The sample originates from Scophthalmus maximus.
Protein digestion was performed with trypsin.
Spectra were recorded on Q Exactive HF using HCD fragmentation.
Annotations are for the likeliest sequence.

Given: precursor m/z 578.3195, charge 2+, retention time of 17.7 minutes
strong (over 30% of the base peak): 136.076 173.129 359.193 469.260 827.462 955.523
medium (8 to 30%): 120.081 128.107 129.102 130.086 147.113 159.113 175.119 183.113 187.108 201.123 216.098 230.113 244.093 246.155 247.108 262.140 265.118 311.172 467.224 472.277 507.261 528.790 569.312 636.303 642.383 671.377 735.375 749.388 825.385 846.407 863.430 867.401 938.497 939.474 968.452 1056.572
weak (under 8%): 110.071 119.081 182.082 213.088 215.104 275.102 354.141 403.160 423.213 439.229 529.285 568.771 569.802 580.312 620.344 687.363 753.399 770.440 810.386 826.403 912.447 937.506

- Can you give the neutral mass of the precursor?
  The neutral mass is 1154.624 Da, from (m/z − 1.00728) × 2.

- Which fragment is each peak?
  359.19 → y3
827.46 → y8
173.13 → a2
955.52 → y9
469.26 → y9-H2O++
129.10 → y1-H2O
938.50 → y9-NH3
147.11 → y1
201.12 → b2
472.28 → y4
642.38 → y6
130.09 → y1-NH3
1056.57 → y10
183.11 → b2-H2O
230.11 → int. TQ
311.17 → b3-H2O
528.79 → y10++
569.31 → prec-H2O++
262.14 → y2
770.44 → y7
937.51 → y9-H2O
213.09 → int. PD

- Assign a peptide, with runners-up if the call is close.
  VTQGQGLLPDK
Estimated probability: 0.99

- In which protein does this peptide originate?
  S-(hydroxymethyl)glutathione dehydrogenase (SMAX5B_018934, A0A2U9C806), residues 148 to 158 (other genes whose proteins hold it: 2).

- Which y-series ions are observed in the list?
  y1, y2, y3, y4, y6, y7, y8, y9 and y10.